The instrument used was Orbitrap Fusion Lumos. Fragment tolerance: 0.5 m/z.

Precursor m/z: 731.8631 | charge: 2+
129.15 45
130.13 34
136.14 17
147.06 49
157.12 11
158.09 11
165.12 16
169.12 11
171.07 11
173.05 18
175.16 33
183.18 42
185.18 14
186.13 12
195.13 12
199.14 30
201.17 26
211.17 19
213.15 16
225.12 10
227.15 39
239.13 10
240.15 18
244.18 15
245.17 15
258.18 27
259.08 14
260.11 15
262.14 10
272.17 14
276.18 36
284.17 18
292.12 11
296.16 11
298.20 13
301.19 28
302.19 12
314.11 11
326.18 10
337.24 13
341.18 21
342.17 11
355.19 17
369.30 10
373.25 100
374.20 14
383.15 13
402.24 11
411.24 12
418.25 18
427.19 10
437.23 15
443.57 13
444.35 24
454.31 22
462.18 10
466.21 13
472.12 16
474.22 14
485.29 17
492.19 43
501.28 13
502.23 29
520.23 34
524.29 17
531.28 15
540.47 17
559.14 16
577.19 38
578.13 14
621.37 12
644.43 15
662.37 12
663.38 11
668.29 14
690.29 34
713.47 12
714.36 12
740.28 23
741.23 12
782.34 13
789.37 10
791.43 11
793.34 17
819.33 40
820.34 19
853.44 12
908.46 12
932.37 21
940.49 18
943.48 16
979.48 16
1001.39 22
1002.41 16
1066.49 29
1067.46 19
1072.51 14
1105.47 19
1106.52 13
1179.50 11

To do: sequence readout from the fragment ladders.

The precursor at m/z 731.8631 with charge 2+ has a neutral mass of 1461.712 Da.

y ladder as read from the C-terminus, with water plus a proton (19.018) as the base:
y1 147.06: +128.04 = K/Q
y2 276.18: +129.12 = E
y3 373.25: +97.07 = P
y5 531.28: +158.03 = tentatively A + S, or G + T, order unknown
y6 644.43: +113.15 = L/I
y? 943.48: +299.05 = tentatively L/I + W, order unknown
Final y -> MH+: 519.24 = a gap, left open

b ladder as read from the N-terminus, with a proton (1.007) as the base:
b2 199.14: +198.13 = tentatively P + T, or V + V, order unknown
b3 296.16: +97.02 = P
b4 383.15: +86.99 = S
b5 520.23: +137.08 = H
b6 577.19: +56.96 = G
b7 690.29: +113.10 = L/I
b8 819.33: +129.04 = E
b9 932.37: +113.04 = L/I

The steps fix (198.13 Da)PSHGLEL(158.03 Da)PE(K/Q), where a mass stands for residues that they leave open. Each L may be isoleucine.

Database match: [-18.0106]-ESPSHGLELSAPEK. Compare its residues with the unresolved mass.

The gap of 198.13 is [-18.0106]-ES, calculated 198.064.
The gap of 158.03 is SA, calculated 158.069.
Its calculated mass is 1461.710 Da, and the precursor gives 1461.712.

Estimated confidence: near certain, 99%
Marked peaks: y3 (373.25), y1 (147.06), y1-H2O (129.15), a5 (492.19), b8 (819.33), b6 (577.19), y2 (276.18), b5 (520.23), b7 (690.29), b2 (199.14), b5-H2O (502.23), y2-H2O (258.18), b9 (932.37), b8 isotope (820.34), a4 or y3-H2O (355.19), y9 (943.48), b6-H2O (559.14), y5 (531.28), y6 (644.43), y3 isotope (374.20), b11-H2O (1072.51), b6 isotope (578.13), b4 (383.15), b3 (296.16), a2 (171.07), y4-NH3 (427.19)